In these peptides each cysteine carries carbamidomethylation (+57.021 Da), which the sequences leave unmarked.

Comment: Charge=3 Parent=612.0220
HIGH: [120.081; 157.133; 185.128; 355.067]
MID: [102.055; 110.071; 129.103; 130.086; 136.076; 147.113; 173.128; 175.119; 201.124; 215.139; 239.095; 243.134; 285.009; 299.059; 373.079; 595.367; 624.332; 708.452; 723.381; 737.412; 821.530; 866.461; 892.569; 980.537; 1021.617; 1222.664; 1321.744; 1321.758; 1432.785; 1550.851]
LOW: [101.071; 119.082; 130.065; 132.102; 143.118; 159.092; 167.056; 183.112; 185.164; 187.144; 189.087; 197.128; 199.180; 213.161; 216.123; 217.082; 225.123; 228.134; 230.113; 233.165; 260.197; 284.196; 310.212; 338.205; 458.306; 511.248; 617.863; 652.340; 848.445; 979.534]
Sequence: ALVTQSGGVEALIHAVLR (99%)
Chemical formula: C81H140N24O24; Theoretical neutral mass: 1833.0472 Da; Mass error: -1.7 ppm; Intensity explained: 32%; Backbone bonds with an ion: 11 of 17; Organism: Danio rerio; Neutral mass: 1833.044 Da
Marked peaks:
101.071: imm Q
102.055: imm E
110.071: imm H
157.133: a2
175.119: y1
185.128: b2
284.196: b3
458.306: y4
595.367: y5
617.863: y12^2+
708.452: y6
821.530: y7
892.569: y8
1021.617: y9
1222.664: b13-NH3
1321.758: y13
1432.785: y14-NH3
1550.851: y15

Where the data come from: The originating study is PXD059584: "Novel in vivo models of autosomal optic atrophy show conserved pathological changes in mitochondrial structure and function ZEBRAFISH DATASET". The sample was obtained from Danio rerio. The sample: material: larval heads. Digestion of the proteins employed trypsin. Spectra from Q Exactive. These are deconvoluted peaks, so an ion of higher charge, the precursor included, can appear at its 1+ m/z.